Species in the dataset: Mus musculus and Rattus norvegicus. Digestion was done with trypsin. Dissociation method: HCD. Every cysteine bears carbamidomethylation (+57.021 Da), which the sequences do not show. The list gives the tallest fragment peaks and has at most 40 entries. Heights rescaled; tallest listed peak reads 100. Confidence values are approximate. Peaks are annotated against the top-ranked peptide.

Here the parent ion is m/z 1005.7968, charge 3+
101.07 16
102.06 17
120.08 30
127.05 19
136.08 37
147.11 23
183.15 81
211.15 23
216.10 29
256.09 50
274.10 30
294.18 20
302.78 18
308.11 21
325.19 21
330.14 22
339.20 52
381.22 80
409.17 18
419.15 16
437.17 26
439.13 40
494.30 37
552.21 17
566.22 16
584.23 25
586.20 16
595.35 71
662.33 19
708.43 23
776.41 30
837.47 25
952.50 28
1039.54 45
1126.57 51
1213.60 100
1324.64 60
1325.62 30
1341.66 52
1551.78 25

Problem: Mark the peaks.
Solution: 1213.60 is y11; 183.15 is PI-CO internal; 381.22 is y3; 595.35 is y5; 1324.64 is y12-NH3; 1341.66 is y12; 339.20 is PIQ internal; 1126.57 is y10; 256.09 is b3-H2O; 1039.54 is y9; 439.13 is CYD internal; 494.30 is y4; 136.08 is Y immonium; 120.08 is F immonium; 776.41 is y14²⁺; 274.10 is b3; 216.10 is SQ internal; 952.50 is y8; 437.17 is b4; 837.47 is y7; 1551.78 is y14; 584.23 is b5; 211.15 is PI internal; 708.43 is y6; 147.11 is y1; 330.14 is SQN internal; 325.19 is NPI internal; 308.11 is FC internal; 294.18 is y2; 127.05 is b2-H2O; 662.33 is y12-H2O²⁺; 409.17 is a4; 102.06 is E immonium; 552.21 is CYDL internal; 566.22 is b5-H2O; 419.15 is b4-H2O; 586.20 is FCYD internal; 101.07 is Q immonium

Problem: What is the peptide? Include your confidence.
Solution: GSEYFCYDLSQNPIQSSSDEITLSFK 99%

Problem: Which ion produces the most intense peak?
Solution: The peak at m/z 1213.60 is y11: the last 11 residues (SSSDEITLSFK), charge 1+.

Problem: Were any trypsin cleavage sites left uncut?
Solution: There are none.

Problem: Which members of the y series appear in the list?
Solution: y1, y2, y3, y4, y5, y6, y7, y8, y9, y10, y11, y12 and y14.